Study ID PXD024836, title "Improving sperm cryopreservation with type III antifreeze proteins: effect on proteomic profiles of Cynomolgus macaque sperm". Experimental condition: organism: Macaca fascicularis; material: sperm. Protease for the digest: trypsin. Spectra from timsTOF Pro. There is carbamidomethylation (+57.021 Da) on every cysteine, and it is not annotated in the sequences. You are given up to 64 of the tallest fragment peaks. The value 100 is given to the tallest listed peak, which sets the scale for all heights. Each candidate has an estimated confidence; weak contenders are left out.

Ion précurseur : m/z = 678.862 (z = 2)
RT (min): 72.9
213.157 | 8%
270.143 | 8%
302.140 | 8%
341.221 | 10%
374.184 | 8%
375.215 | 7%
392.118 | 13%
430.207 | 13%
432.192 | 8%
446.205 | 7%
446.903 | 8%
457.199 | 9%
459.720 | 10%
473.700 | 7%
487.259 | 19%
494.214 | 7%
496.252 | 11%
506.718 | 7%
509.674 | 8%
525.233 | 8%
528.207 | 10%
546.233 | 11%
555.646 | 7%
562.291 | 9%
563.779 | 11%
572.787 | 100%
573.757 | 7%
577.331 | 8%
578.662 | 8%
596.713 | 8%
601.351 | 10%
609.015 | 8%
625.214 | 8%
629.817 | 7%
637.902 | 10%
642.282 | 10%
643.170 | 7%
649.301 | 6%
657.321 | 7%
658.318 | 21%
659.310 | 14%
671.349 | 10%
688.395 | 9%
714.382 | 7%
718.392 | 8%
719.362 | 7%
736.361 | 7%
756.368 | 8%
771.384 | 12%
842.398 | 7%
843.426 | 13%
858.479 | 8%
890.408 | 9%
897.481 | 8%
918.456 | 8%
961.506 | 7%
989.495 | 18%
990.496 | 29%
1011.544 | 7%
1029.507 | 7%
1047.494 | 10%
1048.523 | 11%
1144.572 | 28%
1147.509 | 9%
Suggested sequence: VLPGFENILFAH (prob. 99%)
Matched intensity: 34% | Cleavages seen: 7 of 11 | Cleavage: one end was not made by the enzyme | Stretches of unproven order: V1-L2, N7-I8, F10-H12
Matched peaks: 213.157 is b2, 374.184 is y3, 487.259 is y4, 563.779 is y10-H2O^2, 572.787 is y10^2, 714.382 is y6, 843.426 is y7, 990.496 is y8, 1029.507 is y9-H2O, 1047.494 is y9, 1144.572 is y10